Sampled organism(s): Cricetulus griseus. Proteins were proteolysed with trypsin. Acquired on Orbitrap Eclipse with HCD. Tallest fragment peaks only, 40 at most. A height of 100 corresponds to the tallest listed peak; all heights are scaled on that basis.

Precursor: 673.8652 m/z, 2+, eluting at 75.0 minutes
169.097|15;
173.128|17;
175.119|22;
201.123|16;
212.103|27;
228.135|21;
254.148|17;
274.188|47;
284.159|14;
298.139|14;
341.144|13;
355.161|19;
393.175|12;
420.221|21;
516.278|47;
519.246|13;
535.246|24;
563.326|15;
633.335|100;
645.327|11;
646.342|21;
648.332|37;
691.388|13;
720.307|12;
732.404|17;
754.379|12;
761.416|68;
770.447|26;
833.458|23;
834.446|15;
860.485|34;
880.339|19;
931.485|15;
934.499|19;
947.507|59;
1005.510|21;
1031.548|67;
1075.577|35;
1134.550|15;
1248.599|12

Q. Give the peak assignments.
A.
- y7, 761.416
- y6, 648.332
- y10, 1075.577
- y8, 860.485
- y5, 535.246
- y1, 175.119
- y4, 420.221
- b3-H2O, 254.148

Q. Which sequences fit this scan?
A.
- ATVQSVLLDSTGR (firm, 99%)

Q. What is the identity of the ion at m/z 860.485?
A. Assignment for m/z 860.485: y8, i.e. the last 8 residues (VLLDSTGR), charge 1+.

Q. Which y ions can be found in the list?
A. y1, y4, y5, y6, y7, y8 and y10.

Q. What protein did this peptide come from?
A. All-trans-retinol 13,14-reductase (I79_012883, G3HPZ7), residues 346 to 358; number of other genes with the same peptide: 1.

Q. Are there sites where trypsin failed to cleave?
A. Zero.